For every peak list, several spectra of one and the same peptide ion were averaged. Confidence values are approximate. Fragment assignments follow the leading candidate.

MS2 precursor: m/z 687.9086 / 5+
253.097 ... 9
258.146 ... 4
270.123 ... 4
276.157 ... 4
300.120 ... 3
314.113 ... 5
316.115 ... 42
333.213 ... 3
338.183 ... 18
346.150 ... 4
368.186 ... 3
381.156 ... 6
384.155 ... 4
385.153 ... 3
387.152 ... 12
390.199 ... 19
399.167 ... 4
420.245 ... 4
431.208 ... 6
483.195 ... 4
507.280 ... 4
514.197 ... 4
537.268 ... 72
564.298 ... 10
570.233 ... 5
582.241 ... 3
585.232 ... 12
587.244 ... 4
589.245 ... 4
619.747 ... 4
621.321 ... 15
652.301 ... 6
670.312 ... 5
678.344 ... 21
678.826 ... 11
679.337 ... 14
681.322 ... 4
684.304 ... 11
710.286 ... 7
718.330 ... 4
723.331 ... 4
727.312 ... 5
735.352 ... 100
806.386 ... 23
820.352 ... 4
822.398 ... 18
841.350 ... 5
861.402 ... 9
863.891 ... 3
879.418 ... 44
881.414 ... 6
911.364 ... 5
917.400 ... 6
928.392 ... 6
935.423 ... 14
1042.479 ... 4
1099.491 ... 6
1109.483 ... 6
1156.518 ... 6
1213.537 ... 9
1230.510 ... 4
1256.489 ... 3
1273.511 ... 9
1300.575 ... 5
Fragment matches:
y3 +SVK 333.213
y4 +S 420.245
y5 +S 507.280
y6 +G 564.298
y7 +G 621.321
y8 +G 678.344
y9 +G 735.352
y9^2 368.186
y10 +S 822.398
y11 +G 879.418
y12 +Y 1042.479
y13 +G 1099.491
y14 +G 1156.518
y15 +G 1213.537
y16 +S 1300.575
b3 +GSI 258.146
y11-18 861.402
y11-18^2 431.208
y21-18^2 863.891
precursor-18^5 684.304
y8 iso1 679.337
Candidate: GSISGGGYGSGGGKHSSGGGSRGGSSSGGGYGSGGGGSSSVK
Confidence: 0.90
Mods: none
Chemical formula: C134H211N49O58
Share of listed intensity explained: 44%
Bonds covered: 15 of 41
Order not shown by the fragments: G1-I3, S4-S26, S40-K42

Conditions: Material from Homo sapiens was analysed. Fragmented by HCD.